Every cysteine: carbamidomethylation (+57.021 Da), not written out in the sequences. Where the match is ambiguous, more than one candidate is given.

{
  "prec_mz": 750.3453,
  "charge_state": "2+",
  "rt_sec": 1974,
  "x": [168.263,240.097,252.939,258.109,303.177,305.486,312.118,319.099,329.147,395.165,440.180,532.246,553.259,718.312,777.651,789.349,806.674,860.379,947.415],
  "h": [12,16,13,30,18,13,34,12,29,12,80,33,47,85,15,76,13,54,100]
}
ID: [-17.0265]-QAEQLSAAGEGGDAGR (confidence 0.99)
Molecular formula: C59H94N20O26
Calculated mass: 1498.6648 Da
Error: +7.5 ppm
Share of listed intensity explained: 87%
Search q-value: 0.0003
Protein: RNA-binding protein PNO1 (PNO1, Q9NRX1)
Neutral mass: 1498.676 Da
Residues whose order the peaks leave open: Q1-E3, G9-E10, G11-D13, A14-R16
Annotated peaks: internal EQ-H2O (240.097), internal EQ (258.109), y3+ (303.177), b3+ (312.118), internal AEQ (329.147), b4+ (440.180), y6+ (532.246), b5+ (553.259), y8+ (718.312), y9+ (789.349), y10+ (860.379), y11+ (947.415)

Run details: Sampled organism(s): Homo sapiens. Protease used: trypsin. Spectra were recorded on LTQ Orbitrap using HCD fragmentation.